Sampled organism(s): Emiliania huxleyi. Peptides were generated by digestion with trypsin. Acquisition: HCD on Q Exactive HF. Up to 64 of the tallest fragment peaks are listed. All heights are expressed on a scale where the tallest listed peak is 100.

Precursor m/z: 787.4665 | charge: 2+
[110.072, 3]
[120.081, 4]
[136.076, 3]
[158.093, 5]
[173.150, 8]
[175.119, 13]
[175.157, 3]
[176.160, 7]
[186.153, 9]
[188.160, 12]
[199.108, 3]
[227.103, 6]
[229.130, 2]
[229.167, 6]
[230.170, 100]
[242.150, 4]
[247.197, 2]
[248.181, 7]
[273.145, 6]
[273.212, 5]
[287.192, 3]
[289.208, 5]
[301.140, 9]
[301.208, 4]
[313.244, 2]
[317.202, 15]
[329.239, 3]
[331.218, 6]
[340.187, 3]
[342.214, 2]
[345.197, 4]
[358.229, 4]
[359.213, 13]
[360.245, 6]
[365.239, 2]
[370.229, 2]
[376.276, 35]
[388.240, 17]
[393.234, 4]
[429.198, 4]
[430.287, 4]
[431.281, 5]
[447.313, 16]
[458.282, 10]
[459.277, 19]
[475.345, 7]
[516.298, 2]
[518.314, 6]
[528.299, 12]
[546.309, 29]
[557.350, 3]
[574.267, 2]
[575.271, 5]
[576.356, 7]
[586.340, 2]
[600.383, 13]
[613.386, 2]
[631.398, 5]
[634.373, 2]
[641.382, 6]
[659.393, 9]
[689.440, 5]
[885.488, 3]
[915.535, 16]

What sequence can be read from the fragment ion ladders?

With m/z 787.4665 and charge 2+, the precursor has a neutral mass of 1572.918 Da.

y ladder as read from the C-terminus, with water plus a proton (19.018) as the base:
y1 376.276: +357.258 = K(+229.16)
y2 447.313: +71.037 = A
y3 576.356: +129.043 = E
y4 689.440: +113.084 = L/I
y6 915.535: +226.095 = tentatively E + P, order unknown
How far from the last y ion to MH+? 658.39 = a gap, left open

b-ion series, N-terminus onward, starting at 1.007 (a proton):
b1 317.202: +316.195 = S with the terminal +229.16
b2 388.240: +71.038 = A
b3 459.277: +71.037 = A
b4 546.309: +87.032 = S
b5 659.393: +113.084 = L/I
b7 885.488: +226.095 = tentatively E + P, order unknown

These singly charged ions give only part of the sequence: [TMT6plex]-SAASL(226.095 Da)LEAK[TMT6plex]. L is written for L/I.

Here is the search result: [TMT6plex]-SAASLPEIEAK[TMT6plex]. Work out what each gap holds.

226.095 = PE (calculated 226.095)
The peptide's calculated mass is 1572.913 Da.

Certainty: almost certain, 99%
Assigned peaks: tag ion 230.170 | a1 289.208 | b1 317.202 | int(LPE) 340.187 | a2 360.245 | b2-H2O 370.229 | y1 376.276 | b2 388.240 | y2-NH3 430.287 | a3 431.281 | y2 447.313 | b3 459.277 | a4 518.314 | b4-H2O 528.299 | b4 546.309 | y3 576.356 | a5 631.398 | b5-H2O 641.382 | b5 659.393 | y4 689.440 | b7 885.488 | y6 915.535